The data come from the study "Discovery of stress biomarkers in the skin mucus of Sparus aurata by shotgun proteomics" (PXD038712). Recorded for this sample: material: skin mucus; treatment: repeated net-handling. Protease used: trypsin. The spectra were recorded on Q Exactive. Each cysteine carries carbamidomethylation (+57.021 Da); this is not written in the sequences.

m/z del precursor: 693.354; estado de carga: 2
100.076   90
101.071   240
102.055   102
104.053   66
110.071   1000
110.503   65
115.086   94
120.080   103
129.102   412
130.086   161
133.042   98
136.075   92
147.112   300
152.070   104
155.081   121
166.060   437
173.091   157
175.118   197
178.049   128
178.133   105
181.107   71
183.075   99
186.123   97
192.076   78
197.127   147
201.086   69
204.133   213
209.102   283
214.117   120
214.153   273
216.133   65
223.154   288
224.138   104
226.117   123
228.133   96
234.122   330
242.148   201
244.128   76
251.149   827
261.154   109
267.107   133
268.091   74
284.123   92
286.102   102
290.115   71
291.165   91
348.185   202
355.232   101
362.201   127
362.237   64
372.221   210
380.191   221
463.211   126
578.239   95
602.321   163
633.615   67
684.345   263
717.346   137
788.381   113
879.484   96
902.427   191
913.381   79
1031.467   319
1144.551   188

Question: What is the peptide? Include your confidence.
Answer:
1. QLIENADAVQER [0.99]

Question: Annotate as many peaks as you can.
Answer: y1 at 175.118; y5 at 602.321; y6 at 717.346; y7 at 788.381; y8 at 902.427; y9 at 1031.467; y10 at 1144.551; b2 at 242.148; b3 at 355.232; b2-H2O at 224.138; a1 at 101.071; a2 at 214.153; parent-H2O²⁺ at 684.345; imm E at 102.055

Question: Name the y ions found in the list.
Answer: y1, y5, y6, y7, y8, y9 and y10.

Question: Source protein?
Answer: Phosphoinositide phospholipase C (PLCL1, A0A671YFY5), residues 1037 to 1048.

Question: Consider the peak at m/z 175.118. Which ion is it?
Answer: The signal at m/z 175.118 corresponds to y1, namely the last residue (R), charge 1+.